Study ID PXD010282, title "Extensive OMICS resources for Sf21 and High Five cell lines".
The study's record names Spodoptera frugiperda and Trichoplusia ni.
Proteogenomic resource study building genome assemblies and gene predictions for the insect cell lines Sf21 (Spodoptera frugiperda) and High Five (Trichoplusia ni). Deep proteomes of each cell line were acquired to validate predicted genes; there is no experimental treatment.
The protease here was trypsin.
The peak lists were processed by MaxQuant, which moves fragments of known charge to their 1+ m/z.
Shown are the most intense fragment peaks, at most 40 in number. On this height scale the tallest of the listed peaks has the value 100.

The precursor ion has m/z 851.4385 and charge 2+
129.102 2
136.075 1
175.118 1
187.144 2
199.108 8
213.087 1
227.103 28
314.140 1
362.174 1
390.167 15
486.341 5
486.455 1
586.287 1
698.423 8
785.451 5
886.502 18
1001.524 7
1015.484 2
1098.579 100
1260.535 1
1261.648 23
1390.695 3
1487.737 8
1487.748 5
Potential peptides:
- LTPEYPDTSPDVVLR, confident, 99%
Elemental formula: C76H120N18O26
Error: +0.2 ppm
Cleavages seen: 10 of 14
Protein: E3 ubiquitin-protein ligase RNF25 (LOC113501800, A0A7E5WEL0)
Location: 61-75
Protein's organism: Trichoplusia ni
Observed mass: 1700.862 Da
Assigned peaks:
175.118	y1
486.341	y4
698.423	y6
785.451	y7
886.502	y8
1001.524	y9
1098.579	y10
1261.648	y11
1390.695	y12
1487.737	y13
586.287	b5-18
187.144	a2
199.108	internal TP
213.087	internal PD
227.103	internal PE
390.167	internal PEY
136.075	imm. Y